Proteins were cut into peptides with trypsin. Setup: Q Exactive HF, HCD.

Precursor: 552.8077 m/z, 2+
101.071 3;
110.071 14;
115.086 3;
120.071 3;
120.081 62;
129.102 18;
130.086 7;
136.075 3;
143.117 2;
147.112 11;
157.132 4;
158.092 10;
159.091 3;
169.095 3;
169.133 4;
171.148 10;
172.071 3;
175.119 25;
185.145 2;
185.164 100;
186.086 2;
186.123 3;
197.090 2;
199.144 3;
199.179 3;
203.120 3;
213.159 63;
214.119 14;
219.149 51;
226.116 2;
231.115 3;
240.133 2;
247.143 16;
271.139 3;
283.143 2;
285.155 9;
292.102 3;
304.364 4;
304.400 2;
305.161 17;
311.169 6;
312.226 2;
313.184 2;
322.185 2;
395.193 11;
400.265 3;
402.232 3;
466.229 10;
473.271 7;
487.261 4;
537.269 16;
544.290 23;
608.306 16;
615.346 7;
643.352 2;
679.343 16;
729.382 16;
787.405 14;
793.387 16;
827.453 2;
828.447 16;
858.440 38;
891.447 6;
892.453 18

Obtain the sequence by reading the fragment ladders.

For precursor m/z 552.8077 and charge 2+: neutral mass 1103.601 Da.

Starting from water plus a proton (19.018), the y series reads from the C-terminus:
y1 147.112: +128.094 = K
y3 395.193: +248.081 = a gap (could be M(+15.99) + T, in either order)
y4 466.229: +71.036 = A
y5 537.269: +71.040 = A
y6 608.306: +71.037 = A
y7 679.343: +71.037 = A
y8 793.387: +114.044 = N
y9 892.453: +99.066 = V
Gap between the last y ion and the whole peptide (MH+): 212.16 = a gap (could be L/I + V, in either order)

b fragments, read from the N-terminus, starting with one proton (1.007):
b2 213.159: +212.152 = a gap (could be L/I + V, in either order)
b3 312.226: +99.067 = V

Putting the steps together: [gap 212.152]VNAAAA[gap 248.081]K. This is not a full sequence.

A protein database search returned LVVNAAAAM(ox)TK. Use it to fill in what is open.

The gap of 212.152 is LV, calculated 212.152.
The gap of 248.081 is M(ox)T, calculated 248.083.
Whole peptide: calculated 1103.601 Da, measured 1103.601.

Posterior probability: 99%
Assigned peaks:
* 185.164 = a2+
* 213.159 = b2+
* 544.290 = parent-NH3++
* 892.453 = y9+
* 129.102 = y1-H2O+
* 537.269 = y5+
* 793.387 = y8+
* 729.382 = y8-CH4SO+
* 608.306 = y6+
* 679.343 = y7+
* 214.119 = int(VN)
* 147.112 = y1+
* 395.193 = y3+
* 466.229 = y4+
* 171.148 = int(VV-CO)
* 158.092 = int(NA-CO)
* 285.155 = int(VNA)
* 130.086 = y1-NH3+
* 473.271 = y5-CH4SO+
* 615.346 = y7-CH4SO+
* 487.261 = y10-H2O++
* 402.232 = y4-CH4SO+
* 186.123 = int(VN-CO)
* 199.144 = int(VV)
* 312.226 = b3+
* 186.086 = int(NA)
* 313.184 = int(VVN)